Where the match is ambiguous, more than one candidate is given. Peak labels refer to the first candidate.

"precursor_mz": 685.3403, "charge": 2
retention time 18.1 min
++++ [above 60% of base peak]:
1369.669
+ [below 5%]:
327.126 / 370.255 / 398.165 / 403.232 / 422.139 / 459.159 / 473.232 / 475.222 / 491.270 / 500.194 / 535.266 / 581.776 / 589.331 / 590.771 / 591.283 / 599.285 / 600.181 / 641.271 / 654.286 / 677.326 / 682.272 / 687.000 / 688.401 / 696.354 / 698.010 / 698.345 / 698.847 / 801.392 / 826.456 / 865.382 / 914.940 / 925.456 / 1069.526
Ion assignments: 398.165 is b4-H2O, 403.232 is y3, 473.232 is y4-NH3, 475.222 is b9-H2O^2, 535.266 is y9^2, 589.331 is y5, 599.285 is y10^2, 654.286 is a6, 682.272 is b6, 688.401 is y6, 1069.526 is y9, 1369.669 is precursor
Peptide matches:
1) TAQDEHVVSVER (confidence 90%)
Modified residues: none
Molecular formula: C56H92N18O22
Monoisotopic mass: 1368.6634 Da
Explained intensity: 80%
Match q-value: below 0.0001
Neutral mass: 1368.666 Da
Order taken from the database: T1-A2, D4-H6, V8-S9, V10-R12

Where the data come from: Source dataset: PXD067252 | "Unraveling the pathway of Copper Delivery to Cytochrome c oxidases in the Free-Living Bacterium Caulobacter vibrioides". Derived from Caulobacter vibrioides NA1000. Experimental condition: strain: NA1000; material: whole cells. Proteins were proteolysed with trypsin. The experiment used timsTOF Pro as its mass spectrometer.